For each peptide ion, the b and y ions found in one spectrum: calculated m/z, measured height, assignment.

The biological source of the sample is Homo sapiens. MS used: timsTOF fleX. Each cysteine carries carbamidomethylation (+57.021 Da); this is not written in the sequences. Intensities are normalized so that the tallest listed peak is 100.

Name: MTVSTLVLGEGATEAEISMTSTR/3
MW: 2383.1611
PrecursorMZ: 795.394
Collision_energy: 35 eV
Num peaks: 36
332.164 14 b3
363.199 38 y3
419.196 45 b4
462.726 49 y8^2
464.246 60 y4
498.245 55 y9^2
520.244 22 b5
595.287 24 y5
613.290 5 y11^2
633.328 90 b6
677.319 60 y13^2
682.319 100 y6
732.396 36 b7
741.841 31 y14^2
770.351 31 y15^2
795.403 88 y7
826.893 50 y16^2
845.480 23 b8
876.428 21 y17^2
902.502 17 b9
924.445 38 y8
932.970 37 y18^2
983.494 31 y19^2
995.483 64 y9
1027.010 18 y20^2
1076.544 54 y21^2
1088.566 26 b11
1124.525 28 y10
1159.603 21 b12
1225.573 5 y11
1260.650 48 b13
1353.631 6 y13
1389.693 12 b14
1539.696 37 y15
1589.773 25 b16
1652.780 32 y16

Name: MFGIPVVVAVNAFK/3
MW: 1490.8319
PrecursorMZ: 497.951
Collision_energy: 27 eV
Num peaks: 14
279.116 70 b2
294.181 36 y2
336.138 79 b3
365.218 57 y3
449.222 52 b4
479.261 64 y4
522.316 61 y10^2
546.274 49 b5
578.330 87 y5
645.343 50 b6
649.367 100 y6
744.411 86 b7
748.435 41 y7
847.504 29 y8

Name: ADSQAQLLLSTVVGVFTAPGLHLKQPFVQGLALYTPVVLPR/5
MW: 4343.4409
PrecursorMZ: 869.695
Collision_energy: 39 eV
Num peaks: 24
385.256 50 y3
391.250 46 y7^2
472.782 55 y8^2
473.199 77 b5
484.324 100 y4
583.393 28 y5
601.258 33 b6
680.445 89 y6
714.342 49 b7
781.493 39 y7
827.426 38 b8
940.510 64 b9
944.556 49 y8
949.549 61 y17^2
1027.542 35 b10
1057.641 13 y9
1103.597 28 b22^2
1128.589 34 b11
1128.678 32 y10
1227.658 30 b12
1272.247 18 y23^2
1298.783 16 y12
1426.842 45 y13
1481.357 36 y27^2

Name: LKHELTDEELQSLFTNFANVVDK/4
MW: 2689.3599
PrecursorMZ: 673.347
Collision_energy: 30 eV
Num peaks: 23
262.140 60 y2
361.208 67 y3
396.716 64 y7^2
483.748 73 b8^2
548.269 54 b9^2
574.320 30 y5
604.812 92 b10^2
621.372 37 b5
645.357 47 y6
668.841 100 b11^2
712.357 80 b12^2
768.899 86 b13^2
792.425 67 y7
837.446 50 b7
842.433 72 b14^2
906.468 45 y8
927.468 45 y16^2
949.978 60 b16^2
966.489 27 b8
1007.516 34 y9
1095.532 18 b9
1154.584 31 y10
1336.674 46 b11

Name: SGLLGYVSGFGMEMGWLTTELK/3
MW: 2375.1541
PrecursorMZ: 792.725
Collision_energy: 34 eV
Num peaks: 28
258.145 40 b3
260.197 40 y2
371.229 28 b4
389.239 65 y3
428.250 48 b5
490.287 53 y4
539.784 65 y9^2
591.314 94 b6
591.335 39 y5
690.382 100 b7
698.336 57 y12^2
704.419 56 y6
771.870 46 y13^2
777.414 27 b8
800.381 26 y14^2
834.436 37 b9
843.897 97 y15^2
890.498 41 y7
893.431 52 y16^2
947.520 85 y8
981.504 7 b10
1003.474 30 y18^2
1038.526 23 b11
1078.560 31 y9
1169.566 26 b12
1207.603 21 y10
1298.609 39 b13
1429.649 16 b14

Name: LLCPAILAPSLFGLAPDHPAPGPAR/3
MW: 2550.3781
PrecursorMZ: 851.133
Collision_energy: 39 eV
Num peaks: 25
333.190 47 y7^2
387.206 36 b3
497.283 62 y5
507.759 56 y10^2
555.296 39 b5
628.331 37 y13^2
665.373 20 y7
668.380 73 b6
758.407 51 y15^2
781.464 27 b7
802.432 44 y8
850.449 31 y17^2
852.501 40 b8
885.968 41 y18^2
942.510 43 y19^2
944.013 37 b18^2
999.052 47 y20^2
1014.512 39 y10
1034.571 66 y21^2
1083.097 100 y22^2
1085.549 56 y11
1149.670 31 b11
1153.622 29 b23^2
1163.112 45 y23^2
1699.891 30 y17